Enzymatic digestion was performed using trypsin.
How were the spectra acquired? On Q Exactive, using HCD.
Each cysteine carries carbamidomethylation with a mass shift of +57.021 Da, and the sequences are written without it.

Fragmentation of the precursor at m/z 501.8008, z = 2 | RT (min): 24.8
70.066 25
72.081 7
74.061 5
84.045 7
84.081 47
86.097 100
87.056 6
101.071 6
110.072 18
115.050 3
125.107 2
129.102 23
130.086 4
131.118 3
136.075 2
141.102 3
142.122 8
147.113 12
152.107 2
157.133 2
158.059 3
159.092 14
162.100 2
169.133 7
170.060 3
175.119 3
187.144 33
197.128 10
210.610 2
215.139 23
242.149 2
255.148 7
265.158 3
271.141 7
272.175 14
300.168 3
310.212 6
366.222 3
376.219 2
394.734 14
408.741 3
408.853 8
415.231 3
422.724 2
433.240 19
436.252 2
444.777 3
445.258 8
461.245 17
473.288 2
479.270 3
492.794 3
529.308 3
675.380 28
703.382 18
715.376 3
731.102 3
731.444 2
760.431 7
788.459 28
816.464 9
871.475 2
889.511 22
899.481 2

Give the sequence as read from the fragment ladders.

The precursor appears at m/z 501.8008 with charge 2+; its neutral mass is 1001.587 Da.

From the C-terminus, the y series, with water plus one proton (19.018) as its origin:
y1 147.113: +128.095 = K
y3 376.219: +229.106 = a mass that would fit Q + T
y4 433.240: +57.021 = G
y 675.380: +242.140 = a mass that would fit E + L/I, or K + N
y 788.459: +113.079 = L/I
y 889.511: +101.052 = T
Between the last y ion and the whole peptide (MH+): 113.08 = L/I

These singly charged ions give only part of the sequence: LTL{242.140}G{229.106}K. Leu and Ile weigh the same, so both are written L.

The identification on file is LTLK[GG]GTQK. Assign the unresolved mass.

K[GG] weighs 242.138, for the gap of 242.140.
TQ weighs 229.106, for the gap of 229.106.
The whole peptide comes to 1001.587 Da, against 1001.587 measured.

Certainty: 0.99
Assigned peaks:
74.061	immonium T
84.045	immonium Q-NH3
84.081	immonium K-NH3
86.097	immonium L/I
101.071	immonium Q
129.102	y1-H2O
130.086	y1-NH3
147.113	y1
187.144	a2
197.128	b2-H2O
215.139	b2
300.168	internal K[GG]G
310.212	b3-H2O
376.219	y3
394.734	y6(2+)
415.231	y4-H2O
433.240	y4
436.252	y7-H2O(2+)
445.258	y7(2+)
492.794	precursor-H2O(2+)
675.380	y5
788.459	y6
889.511	y7